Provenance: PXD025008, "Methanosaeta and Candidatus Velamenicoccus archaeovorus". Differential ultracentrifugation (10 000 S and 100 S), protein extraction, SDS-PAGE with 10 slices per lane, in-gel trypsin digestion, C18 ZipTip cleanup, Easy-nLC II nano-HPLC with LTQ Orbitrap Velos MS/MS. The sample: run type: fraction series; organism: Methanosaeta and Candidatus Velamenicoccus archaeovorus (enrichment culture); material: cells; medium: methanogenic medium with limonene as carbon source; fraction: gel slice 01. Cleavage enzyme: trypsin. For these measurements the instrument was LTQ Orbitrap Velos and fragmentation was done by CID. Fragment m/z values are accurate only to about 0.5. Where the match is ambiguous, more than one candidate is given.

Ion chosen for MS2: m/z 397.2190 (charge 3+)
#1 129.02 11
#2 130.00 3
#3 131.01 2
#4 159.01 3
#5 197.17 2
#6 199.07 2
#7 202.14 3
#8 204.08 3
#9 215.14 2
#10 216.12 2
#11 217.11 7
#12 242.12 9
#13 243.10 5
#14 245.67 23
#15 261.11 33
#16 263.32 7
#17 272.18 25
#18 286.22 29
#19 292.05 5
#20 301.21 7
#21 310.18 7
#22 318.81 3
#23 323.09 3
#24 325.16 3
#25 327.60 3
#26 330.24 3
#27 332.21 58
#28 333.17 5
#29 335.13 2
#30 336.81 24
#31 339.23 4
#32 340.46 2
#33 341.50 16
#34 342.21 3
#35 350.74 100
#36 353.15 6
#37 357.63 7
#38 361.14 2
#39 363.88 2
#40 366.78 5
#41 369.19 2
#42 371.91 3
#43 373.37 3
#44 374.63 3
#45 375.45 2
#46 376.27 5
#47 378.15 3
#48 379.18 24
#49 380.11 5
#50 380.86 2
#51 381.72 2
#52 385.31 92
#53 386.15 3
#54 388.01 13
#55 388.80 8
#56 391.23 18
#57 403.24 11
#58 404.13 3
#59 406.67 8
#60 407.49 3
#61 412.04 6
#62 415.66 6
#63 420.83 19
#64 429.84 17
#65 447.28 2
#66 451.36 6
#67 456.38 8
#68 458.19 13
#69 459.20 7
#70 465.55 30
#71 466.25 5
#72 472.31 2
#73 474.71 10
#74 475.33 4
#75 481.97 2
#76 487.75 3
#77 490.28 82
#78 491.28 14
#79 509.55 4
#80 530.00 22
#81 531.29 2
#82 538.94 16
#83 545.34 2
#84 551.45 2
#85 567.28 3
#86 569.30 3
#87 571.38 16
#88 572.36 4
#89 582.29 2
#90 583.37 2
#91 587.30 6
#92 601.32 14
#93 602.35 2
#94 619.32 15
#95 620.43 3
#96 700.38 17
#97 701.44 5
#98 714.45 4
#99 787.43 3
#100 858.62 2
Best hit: LKSELESAAGGK
Confidence in the match: almost certain
Mods: none | Chemical formula: C50H88N14O19 | Calculated monoisotopic mass: 1188.6350 Da | Precursor error: +0.1 ppm | Explained intensity: 67% | Cleavages seen: 9 of 11 | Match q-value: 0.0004 | Observed mass: 1188.635 Da | Stretches of unproven order: S3-E4, G11-K12
Marked peaks:
m/z 129.02: y1-H2O
m/z 204.08: y2
m/z 242.12: b2
m/z 245.67: y6++
m/z 261.11: y3
m/z 286.22: b5++
m/z 332.21: y4
m/z 350.74: b6++
m/z 385.31: y5-H2O or b7-H2O++
m/z 391.23: p-H2O+++
m/z 403.24: y5
m/z 404.13: y5 iso1
m/z 420.83: b8-H2O++
m/z 429.84: b8++
m/z 456.38: b9-H2O++
m/z 458.19: b4
m/z 465.55: b9++
m/z 474.71: y10++
m/z 490.28: y6
m/z 491.28: y6 iso1
m/z 530.00: y11-H2O++
m/z 538.94: y11++
m/z 571.38: b5
m/z 572.36: b5 iso1
m/z 601.32: y7-H2O
m/z 602.35: y7-H2O iso1
m/z 619.32: y7
m/z 620.43: y7 iso1
m/z 700.38: b6
m/z 701.44: b6 iso1
m/z 787.43: b7